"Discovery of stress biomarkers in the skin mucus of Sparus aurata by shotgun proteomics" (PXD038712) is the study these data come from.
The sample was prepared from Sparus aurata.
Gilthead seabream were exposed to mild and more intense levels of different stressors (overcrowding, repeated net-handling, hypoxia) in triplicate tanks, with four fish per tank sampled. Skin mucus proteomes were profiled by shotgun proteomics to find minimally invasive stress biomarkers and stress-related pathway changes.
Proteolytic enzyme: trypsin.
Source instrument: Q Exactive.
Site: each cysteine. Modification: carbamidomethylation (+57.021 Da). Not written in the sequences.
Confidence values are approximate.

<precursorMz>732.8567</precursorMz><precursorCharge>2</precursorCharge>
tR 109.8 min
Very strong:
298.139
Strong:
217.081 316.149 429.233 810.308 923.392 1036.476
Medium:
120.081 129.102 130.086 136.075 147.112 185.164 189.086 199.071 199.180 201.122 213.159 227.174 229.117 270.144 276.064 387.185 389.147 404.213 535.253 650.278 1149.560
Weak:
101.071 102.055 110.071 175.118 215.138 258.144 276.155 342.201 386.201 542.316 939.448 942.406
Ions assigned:
- y_1 +K, 147.112
- y_2 +E, 276.155
- y_3 +Q, 404.213
- y_4 +M, 535.253
- y_5 +D, 650.278
- y_6 +C, 810.308
- y_7 +L, 923.392
- y_8 +L, 1036.476
- y_9 +L, 1149.560
- b_2 +DT, 217.081
- b_3 +V, 316.149
- b_4 +L, 429.233
- b_5 +L, 542.316
- y_1-H2O, 129.102
- y_1-NH3, 130.086
- y_2-H2O, 258.144
- y_3-H2O, 386.201
- y_3-NH3, 387.185
- b_2-H2O, 199.071
- b_3-H2O, 298.139
- a_2, 189.086
- int VL-CO, 185.164
- int LL-CO, 199.180
- int TV, 201.122
- int VL, 213.159
- int LL, 227.174
- int CD, 276.064
- int LCD, 389.147
- immonium Q, 101.071
- immonium E, 102.055
Shortlist:
- DTVLLLCDMQEK (high)
Modified residues: only the fixed ones | Formula: C61H105N15O22S2 | Theoretical neutral mass: 1463.7000 Da | Intensity explained: 87% | Bonds covered: 10 of 11 | Protein: Isochorismatase domain containing 2 (ISOC2, A0A671WEM9) | Observed mass: 1463.699 Da | Residues the ladder does not order: D1-T2